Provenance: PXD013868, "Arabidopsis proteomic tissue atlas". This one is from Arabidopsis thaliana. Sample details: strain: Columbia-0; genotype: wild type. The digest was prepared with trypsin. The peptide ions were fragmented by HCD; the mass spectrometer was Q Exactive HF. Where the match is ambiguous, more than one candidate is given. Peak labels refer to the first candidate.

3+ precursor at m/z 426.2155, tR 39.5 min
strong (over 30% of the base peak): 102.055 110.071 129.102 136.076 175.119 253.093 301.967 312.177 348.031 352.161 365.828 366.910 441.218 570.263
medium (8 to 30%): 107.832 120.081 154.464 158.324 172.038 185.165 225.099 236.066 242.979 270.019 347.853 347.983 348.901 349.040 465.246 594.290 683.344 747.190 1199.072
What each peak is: y1 (175.119); y2 (312.177); y3 (441.218); y4 (570.263); y5 (683.344); b2 (253.093); b3 (352.161); b4 (465.246); b5 (594.290); a2 (225.099); imm. E (102.055); imm. H (110.071)
Suggested sequence: DHVIELEEHR
Probability correct: 0.99
Modifications: none
Elemental formula: C54H85N17O19
Theoretical neutral mass: 1275.6208 Da
Error: +3.1 ppm
Share of listed intensity explained: 48%
Bonds covered: 8 of 9
Protein: Phytolongin Phyl1.1 (PHYL1.1, Q9SN26)
Position in protein: 172-181
Observed mass: 1275.625 Da
Residues the ladder does not order: D1-H2